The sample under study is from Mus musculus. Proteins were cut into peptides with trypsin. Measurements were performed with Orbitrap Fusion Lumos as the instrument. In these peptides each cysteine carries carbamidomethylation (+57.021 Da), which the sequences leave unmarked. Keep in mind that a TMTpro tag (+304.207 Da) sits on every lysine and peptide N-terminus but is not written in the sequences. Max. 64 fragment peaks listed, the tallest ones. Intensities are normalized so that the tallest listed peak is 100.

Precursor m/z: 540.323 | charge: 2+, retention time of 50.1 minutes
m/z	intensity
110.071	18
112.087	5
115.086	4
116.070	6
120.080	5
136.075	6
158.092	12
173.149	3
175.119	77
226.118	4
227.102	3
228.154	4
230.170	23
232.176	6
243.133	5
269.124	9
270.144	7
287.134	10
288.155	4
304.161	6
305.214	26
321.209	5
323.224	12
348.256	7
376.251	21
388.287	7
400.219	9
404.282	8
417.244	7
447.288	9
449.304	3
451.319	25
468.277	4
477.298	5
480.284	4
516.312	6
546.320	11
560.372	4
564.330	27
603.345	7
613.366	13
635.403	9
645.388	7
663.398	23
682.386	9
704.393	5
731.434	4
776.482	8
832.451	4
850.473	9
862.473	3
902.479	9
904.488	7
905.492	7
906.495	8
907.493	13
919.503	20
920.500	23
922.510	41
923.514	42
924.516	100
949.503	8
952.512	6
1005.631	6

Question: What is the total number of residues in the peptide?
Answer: The peptide is 7 residues long.

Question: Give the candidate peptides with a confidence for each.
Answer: ATSVLER - 99%

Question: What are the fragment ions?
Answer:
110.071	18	?
112.087	5	imm(R-NH3)
115.086	4	?
116.070	6	?
120.080	5	?
136.075	6	?
158.092	12	y1-NH3
173.149	3	?
175.119	77	y1
226.118	4	?
227.102	3	?
228.154	4	?
230.170	23	?
232.176	6	?
243.133	5	?
269.124	9	?
270.144	7	TSV-H2O internal
287.134	10	y2-NH3
288.155	4	TSV internal
304.161	6	y2
305.214	26	intact tag
321.209	5	?
323.224	12	?
348.256	7	a1
376.251	21	b1
388.287	7	?
400.219	9	y3-NH3
404.282	8	?
417.244	7	y3
447.288	9	?
449.304	3	a2
451.319	25	?
468.277	4	?
477.298	5	b2
480.284	4	?
516.312	6	y4
546.320	11	b3-H2O
560.372	4	?
564.330	27	b3
603.345	7	y5
613.366	13	?
635.403	9	a4
645.388	7	b4-H2O
663.398	23	b4
682.386	9	?
704.393	5	y6
731.434	4	?
776.482	8	b5
832.451	4	?
850.473	9	?
862.473	3	?
902.479	9	?
904.488	7	?
905.492	7	?
906.495	8	?
907.493	13	?
919.503	20	?
920.500	23	?
922.510	41	?
923.514	42	?
924.516	100	?
949.503	8	?
952.512	6	?
1005.631	6	?